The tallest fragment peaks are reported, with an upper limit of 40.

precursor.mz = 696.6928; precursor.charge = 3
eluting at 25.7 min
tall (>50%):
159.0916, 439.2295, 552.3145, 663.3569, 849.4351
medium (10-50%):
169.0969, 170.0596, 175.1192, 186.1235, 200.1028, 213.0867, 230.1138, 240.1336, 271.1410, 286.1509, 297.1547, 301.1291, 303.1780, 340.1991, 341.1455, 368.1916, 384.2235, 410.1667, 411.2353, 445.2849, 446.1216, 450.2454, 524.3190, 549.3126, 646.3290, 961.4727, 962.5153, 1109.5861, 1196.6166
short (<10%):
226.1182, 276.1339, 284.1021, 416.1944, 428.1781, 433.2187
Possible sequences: {"PAAGAALPDQSFLWNVFQR": "confident, 99%"}
PTMs: none
Formula: C97H142N26O26
Theoretical neutral mass: 2087.0589 Da
Precursor mass error: -1.1 ppm
Matched intensity: 86%
Bond coverage: 15 of 18
Protein match: Programmed cell death protein 6 (PDCD6, O75340)
Position in protein: 16-34
Species: Homo sapiens
Precursor neutral mass: 2087.057 Da
Residues the ladder does not order: P1-A2, P8-Q10
Marked peaks:
- y1+, 175.1192
- y2+, 303.1780
- y3+, 450.2454
- y4+, 549.3126
- y5+, 663.3569
- y6+, 849.4351
- y7+, 962.5153
- y8+, 1109.5861
- y9+, 1196.6166
- b2+, 169.0969
- b3+, 240.1336
- b4+, 297.1547
- b5+, 368.1916
- b6+, 439.2295
- b7+, 552.3145
- y2-NH3+, 286.1509
- y3-NH3+, 433.2187
- y5-NH3+, 646.3290
- b11-H2O+, 961.4727
- a5+, 340.1991
- a6+, 411.2353
- a7+, 524.3190
- int. AAG, 200.1028
- int. PD, 213.0867
- int. AAGA, 271.1410
- int. FQ, 276.1339
- int. WN, 301.1291
- int. PDQ, 341.1455
- int. PDQS, 428.1781
- immonium W, 159.0916

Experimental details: The digest was prepared with trypsin. Instrument: Q Exactive; fragmentation: HCD.